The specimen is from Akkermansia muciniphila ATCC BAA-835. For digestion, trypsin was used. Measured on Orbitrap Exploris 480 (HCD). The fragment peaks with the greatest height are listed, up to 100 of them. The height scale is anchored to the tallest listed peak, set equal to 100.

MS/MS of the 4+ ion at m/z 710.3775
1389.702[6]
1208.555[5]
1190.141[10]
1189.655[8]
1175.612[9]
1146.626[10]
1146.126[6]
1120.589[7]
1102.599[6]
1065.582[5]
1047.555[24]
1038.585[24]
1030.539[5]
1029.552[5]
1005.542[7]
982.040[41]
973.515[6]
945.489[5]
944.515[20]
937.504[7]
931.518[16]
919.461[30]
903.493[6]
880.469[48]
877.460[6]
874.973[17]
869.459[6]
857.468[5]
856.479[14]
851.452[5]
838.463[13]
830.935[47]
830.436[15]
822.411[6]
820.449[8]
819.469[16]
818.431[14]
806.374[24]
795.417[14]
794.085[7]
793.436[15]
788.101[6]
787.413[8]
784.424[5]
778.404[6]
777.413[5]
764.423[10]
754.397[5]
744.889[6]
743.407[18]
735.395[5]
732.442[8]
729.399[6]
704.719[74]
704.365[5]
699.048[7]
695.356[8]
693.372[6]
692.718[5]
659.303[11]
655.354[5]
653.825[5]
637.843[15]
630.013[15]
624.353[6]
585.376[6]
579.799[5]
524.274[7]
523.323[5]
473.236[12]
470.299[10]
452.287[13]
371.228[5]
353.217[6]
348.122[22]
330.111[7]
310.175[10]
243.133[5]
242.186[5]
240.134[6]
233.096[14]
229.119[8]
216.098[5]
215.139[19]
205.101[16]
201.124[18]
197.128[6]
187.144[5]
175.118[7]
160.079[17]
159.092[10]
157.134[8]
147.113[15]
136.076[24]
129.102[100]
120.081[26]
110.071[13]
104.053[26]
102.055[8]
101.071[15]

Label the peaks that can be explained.
101.071 → imm Q
102.055 → imm E
104.053 → imm M
110.071 → imm H
175.118 → y1
205.101 → a2
233.096 → b2
330.111 → b3-H2O
348.122 → b3
692.718 → y18+++
743.407 → y6
754.397 → y13++
764.423 → y20+++
793.436 → y21+++
818.431 → y14++
830.436 → y7
869.459 → y23+++
874.973 → y15++
931.518 → y16++
973.515 → y17-NH3++
982.040 → y17++
1038.585 → y18++
1102.599 → y19++
1146.126 → y20++
1146.626 → y20++ iso1
1189.655 → y21++

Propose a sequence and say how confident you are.
MTDLSSQLTLIQARLEAHSPEQTLR
Chance of being right: 0.99

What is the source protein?
Exodeoxyribonuclease 7 large subunit (xseA, B2UMI1), residues 387 to 411.

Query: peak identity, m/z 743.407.
The m/z 743.407 peak is y6, meaning the last 6 residues (PEQTLR), charge 1+.